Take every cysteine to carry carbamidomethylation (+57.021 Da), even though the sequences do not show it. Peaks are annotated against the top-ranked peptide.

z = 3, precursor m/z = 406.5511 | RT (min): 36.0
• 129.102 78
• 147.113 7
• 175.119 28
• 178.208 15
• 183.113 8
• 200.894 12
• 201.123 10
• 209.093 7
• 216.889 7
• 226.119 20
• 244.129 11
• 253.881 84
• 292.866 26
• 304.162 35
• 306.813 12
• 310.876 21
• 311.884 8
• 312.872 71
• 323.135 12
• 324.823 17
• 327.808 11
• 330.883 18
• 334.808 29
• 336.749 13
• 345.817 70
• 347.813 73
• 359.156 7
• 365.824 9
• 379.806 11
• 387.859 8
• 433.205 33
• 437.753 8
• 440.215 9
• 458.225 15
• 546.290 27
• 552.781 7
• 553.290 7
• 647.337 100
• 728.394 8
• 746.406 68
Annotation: y1 175.119, a2 201.123, y2 304.162, internal DDK 359.156, y3 433.205, y7++ 437.753, internal DDKV 458.225, y4 546.290, y9++ 552.781, y5 647.337, y6-H2O 728.394, y6 746.406
Suggested sequence: LDDKVTLEER (0.99)
Monoisotopic mass: 1216.6299 Da
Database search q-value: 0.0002
Measured neutral mass: 1216.631 Da
Order not shown by the fragments: none

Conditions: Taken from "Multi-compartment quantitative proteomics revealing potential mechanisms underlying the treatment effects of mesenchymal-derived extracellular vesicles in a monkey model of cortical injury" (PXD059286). Sampled organism(s): Macaca mulatta. Conditions of this sample: material: depleted plasma; health: cortical injury of primary motor cortex; time: 14 days after injury (before second infusion). The protease here was trypsin. Instrument used: Orbitrap Fusion Lumos. Fragmentation used: HCD.